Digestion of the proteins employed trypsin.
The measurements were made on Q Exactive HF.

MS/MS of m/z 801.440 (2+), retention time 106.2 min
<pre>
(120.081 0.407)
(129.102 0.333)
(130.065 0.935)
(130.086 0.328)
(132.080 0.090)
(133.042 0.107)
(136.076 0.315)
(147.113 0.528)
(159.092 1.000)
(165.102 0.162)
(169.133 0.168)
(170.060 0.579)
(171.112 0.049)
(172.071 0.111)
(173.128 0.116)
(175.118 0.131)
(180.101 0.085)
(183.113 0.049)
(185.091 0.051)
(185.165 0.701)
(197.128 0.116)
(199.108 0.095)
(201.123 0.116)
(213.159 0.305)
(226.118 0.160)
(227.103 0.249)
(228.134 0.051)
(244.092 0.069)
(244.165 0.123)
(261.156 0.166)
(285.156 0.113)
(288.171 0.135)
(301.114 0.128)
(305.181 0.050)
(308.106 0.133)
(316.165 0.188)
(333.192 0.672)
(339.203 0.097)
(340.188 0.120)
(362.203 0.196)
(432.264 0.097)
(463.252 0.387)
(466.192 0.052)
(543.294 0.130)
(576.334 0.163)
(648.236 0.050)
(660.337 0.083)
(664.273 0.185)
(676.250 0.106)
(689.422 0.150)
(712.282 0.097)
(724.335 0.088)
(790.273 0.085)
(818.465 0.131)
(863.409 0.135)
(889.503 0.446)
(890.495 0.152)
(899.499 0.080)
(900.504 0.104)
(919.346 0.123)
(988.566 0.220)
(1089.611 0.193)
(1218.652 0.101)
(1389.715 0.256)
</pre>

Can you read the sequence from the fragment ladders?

The precursor ion at m/z 801.440 carries charge 2+, so its neutral mass is 1600.865 Da.

y series, C-terminal end first, starting from the mass of water plus a proton (19.018):
y1 147.113: +128.095 = K
y2 261.156: +114.043 = N
y3 362.203: +101.047 = T
y4 463.252: +101.049 = T
y5 576.334: +113.082 = L/I
y6 689.422: +113.088 = L/I
y7 818.465: +129.043 = E
y8 889.503: +71.038 = A
y9 988.566: +99.063 = V
y10 1089.611: +101.045 = T
y11 1218.652: +129.041 = E
y13 1389.715: +171.063 = a mass that would fit G + N
Subtracting the last y ion from MH+: 212.16 = a mass that would fit L/I + V

Combined: (212.16 Da)(171.063 Da)ETVAELLTTNK. These steps give only the mass of each gap. Any L could be I.

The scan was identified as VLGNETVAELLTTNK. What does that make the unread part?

VL accounts for the 212.16 gap (calc. 212.152).
GN accounts for the 171.063 gap (calc. 171.064).
Its calculated mass is 1600.867 Da, and the precursor gives 1600.865.

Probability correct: 99%
Ion assignments:
147.113  y1
261.156  y2
362.203  y3
463.252  y4
576.334  y5
689.422  y6
818.465  y7
889.503  y8
988.566  y9
1089.611  y10
1218.652  y11
1389.715  y13
213.159  b2
129.102  y1-H2O
130.086  y1-NH3
185.165  a2
285.156  int LGN
301.114  int GNE